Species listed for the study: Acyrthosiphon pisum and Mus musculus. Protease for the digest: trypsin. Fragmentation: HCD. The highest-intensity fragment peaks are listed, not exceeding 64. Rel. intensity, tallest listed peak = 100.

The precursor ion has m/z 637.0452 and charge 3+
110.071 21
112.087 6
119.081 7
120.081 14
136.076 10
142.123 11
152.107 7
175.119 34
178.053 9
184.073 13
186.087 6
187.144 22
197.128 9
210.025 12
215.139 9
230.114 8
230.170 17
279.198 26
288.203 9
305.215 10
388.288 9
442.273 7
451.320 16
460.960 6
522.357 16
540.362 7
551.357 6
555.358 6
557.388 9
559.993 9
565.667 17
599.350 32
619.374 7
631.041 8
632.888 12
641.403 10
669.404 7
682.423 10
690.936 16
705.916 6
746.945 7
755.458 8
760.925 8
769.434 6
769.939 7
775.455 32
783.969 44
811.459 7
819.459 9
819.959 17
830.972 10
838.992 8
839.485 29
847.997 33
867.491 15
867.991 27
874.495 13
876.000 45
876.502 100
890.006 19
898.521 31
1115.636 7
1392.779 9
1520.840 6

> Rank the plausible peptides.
{"LTQGEVYK[+304.2071]ELRLR": "99%"}

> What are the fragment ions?
175.119 (y(1)), 288.203 (y(2)), 557.388 (y(4)), 279.198 (y(4) 2+), 641.403 (y(7) 2+), 690.936 (y(8) 2+), 755.458 (y(9) 2+), 783.969 (y(10) 2+), 847.997 (y(11) 2+), 565.667 (y(11) 3+), 898.521 (y(12) 2+), 599.350 (y(12) 3+), 215.139 (b(2)), 811.459 (b(11) 2+), 540.362 (y(4)-NH3), 669.404 (y(5)-NH3), 551.357 (y(6)-NH3 2+), 632.888 (y(7)-NH3 2+), 682.423 (y(8)-NH3 2+), 746.945 (y(9)-NH3 2+), 775.455 (y(10)-NH3 2+), 838.992 (y(11)-H2O 2+), 839.485 (y(11)-NH3 2+), 890.006 (y(12)-NH3 2+), 197.128 (b(2)-H2O), 187.144 (a(2)), 631.041 (parent-H2O 3+), 186.087 (internal-QG), 230.114 (internal-TQ), 112.087 (immonium R-NH3), 136.076 (immonium Y), 305.215 (whole tag)